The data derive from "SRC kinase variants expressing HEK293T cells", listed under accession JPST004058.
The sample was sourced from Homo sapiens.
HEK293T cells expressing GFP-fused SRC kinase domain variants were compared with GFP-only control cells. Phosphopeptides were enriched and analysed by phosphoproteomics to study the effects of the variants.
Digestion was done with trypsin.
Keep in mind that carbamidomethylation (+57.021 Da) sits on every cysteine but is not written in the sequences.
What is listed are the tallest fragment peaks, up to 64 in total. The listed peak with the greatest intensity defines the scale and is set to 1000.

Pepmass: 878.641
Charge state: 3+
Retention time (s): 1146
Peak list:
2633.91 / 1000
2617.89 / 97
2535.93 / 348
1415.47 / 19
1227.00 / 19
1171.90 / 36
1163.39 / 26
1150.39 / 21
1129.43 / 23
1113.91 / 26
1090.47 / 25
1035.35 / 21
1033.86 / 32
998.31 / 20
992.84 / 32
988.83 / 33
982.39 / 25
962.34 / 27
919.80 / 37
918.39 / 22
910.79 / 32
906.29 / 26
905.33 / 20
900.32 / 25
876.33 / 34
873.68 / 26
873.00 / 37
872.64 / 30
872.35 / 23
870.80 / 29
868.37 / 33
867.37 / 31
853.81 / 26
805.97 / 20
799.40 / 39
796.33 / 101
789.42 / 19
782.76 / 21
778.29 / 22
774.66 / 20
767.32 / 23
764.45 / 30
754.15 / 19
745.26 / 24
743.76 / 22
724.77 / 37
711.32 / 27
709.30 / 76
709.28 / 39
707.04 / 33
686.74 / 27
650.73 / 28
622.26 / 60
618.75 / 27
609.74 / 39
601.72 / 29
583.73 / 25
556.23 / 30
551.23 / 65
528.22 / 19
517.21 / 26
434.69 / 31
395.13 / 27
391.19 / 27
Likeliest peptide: YESYGMHSDDDANS[+79.9663]DASSACSER, probability 85%
PTMs: phosphorylation on S14
Elemental formula: C99H145N30O49PS2
Calculated monoisotopic mass: 2632.8956 Da
Matched intensity: 50%
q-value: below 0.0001
From protein: CLIP-associating protein 2 (CLASP2, O75122)
Residues: 614-636
Taxon: Homo sapiens
Peak annotations:
391.19 → y3
551.23 → y4
618.75 → y12-98^2
622.26 → y5
650.73 → b11^2
709.30 → y6
782.76 → y14^2
796.33 → y7
867.37 → y8
868.37 → y8 M+1
870.80 → b16-98^2
872.64 → precursor-18^3
910.79 → b16-18^2
919.80 → b16^2
982.39 → y9
998.31 → b18-17^2
2633.91 → precursor